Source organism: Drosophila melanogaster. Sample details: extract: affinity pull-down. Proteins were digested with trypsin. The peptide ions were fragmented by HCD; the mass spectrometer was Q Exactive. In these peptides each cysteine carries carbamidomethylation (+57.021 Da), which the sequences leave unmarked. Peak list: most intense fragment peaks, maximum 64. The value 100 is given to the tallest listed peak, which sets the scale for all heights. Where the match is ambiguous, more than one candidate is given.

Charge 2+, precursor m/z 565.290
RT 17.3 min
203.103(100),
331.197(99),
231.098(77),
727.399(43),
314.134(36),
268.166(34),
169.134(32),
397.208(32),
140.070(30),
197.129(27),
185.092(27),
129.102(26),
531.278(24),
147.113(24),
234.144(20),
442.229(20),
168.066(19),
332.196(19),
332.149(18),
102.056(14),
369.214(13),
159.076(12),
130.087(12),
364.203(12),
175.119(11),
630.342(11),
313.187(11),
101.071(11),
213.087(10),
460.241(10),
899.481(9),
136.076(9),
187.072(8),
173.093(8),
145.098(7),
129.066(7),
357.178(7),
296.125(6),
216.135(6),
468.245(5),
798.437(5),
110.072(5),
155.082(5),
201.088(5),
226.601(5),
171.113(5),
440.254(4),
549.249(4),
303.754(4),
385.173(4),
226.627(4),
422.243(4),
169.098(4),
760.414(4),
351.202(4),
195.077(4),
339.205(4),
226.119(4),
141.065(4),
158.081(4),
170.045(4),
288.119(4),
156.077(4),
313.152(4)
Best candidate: TETAPVAEPSK (0.99)
PTMs: none; Elemental formula: C48H80N12O19; Theoretical neutral mass: 1128.5663 Da; Intensity explained: 79%; Bonds covered: 9 of 10; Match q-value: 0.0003; Organism: Drosophila melanogaster; Precursor neutral mass: 1128.565 Da; Residues whose order the peaks leave open: T1-E2
Peak labels:
102.056: imm. E
129.102: y1-H2O
130.087: y1-NH3
145.098: TA-CO internal
147.113: y1
155.082: TA-H2O internal
169.098: AP internal
169.134: PV-CO internal
171.113: VA internal
173.093: TA internal
185.092: PS internal
197.129: PV internal
201.088: AE internal
203.103: a2
213.087: b2-H2O
216.135: y2-H2O
231.098: b2
234.144: y2
268.166: APV internal
313.187: y3-H2O
314.134: b3-H2O
331.197: y3
332.149: b3
339.205: APVA internal
364.203: y7^2
369.214: TAPV internal
385.173: b4-H2O
397.208: PVAE internal
442.229: y4-H2O
460.241: y4
531.278: y5
630.342: y6
727.399: y7
798.437: y8
899.481: y9